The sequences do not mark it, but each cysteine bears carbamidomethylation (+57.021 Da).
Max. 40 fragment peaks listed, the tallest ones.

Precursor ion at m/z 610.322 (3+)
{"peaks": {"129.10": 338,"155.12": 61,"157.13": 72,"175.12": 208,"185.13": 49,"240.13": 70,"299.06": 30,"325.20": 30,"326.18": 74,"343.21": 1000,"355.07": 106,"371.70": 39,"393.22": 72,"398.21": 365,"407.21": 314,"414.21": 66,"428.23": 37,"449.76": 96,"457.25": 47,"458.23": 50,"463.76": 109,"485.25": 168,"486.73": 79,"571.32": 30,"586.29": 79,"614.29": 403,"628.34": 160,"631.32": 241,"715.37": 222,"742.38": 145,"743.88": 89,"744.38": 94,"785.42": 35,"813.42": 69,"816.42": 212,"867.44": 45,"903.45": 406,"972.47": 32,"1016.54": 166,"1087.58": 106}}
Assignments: 157.13: AL-CO internal | 175.12: y1 | 185.13: AL internal | 325.20: y3-H2O | 326.18: y3-NH3 | 343.21: y3 | 371.70: b7(2+) | 398.21: b8-H2O(2+) | 407.21: b8(2+) | 414.21: b4 | 457.25: a5 | 458.23: y4 | 463.76: b9(2+) | 485.25: b5 | 571.32: y5 | 586.29: a6 | 614.29: b6 | 628.34: y6 | 715.37: y7 | 742.38: b7 | 743.88: b15(2+) | 744.38: b15(2+) iso1 | 785.42: a8 | 813.42: b8 | 816.42: y8 | 903.45: y9 | 1016.54: y10 | 1087.58: y11
Best hit: RDAAAEKALSTSGLDPAR - secure
Mods: none | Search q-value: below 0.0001 | From protein: Soluble lytic murein transglycosylase SdpA (sdpA, A0A0H3C7P1) | Species: Caulobacter vibrioides | Measured neutral mass: 1827.944 Da

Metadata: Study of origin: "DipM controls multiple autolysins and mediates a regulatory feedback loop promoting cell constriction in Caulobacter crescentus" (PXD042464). Sample species: Caulobacter vibrioides. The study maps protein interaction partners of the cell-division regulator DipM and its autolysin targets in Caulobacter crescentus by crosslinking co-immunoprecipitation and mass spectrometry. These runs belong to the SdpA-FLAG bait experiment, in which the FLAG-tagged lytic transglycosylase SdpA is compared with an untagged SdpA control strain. Sample details: strain: NA1000 derivative; material: cells; extract: anti-FLAG co-immunoprecipitation after formaldehyde crosslinking. The proteins underwent trypsin digestion. Spectra from Q Exactive Plus, fragmentation method HCD.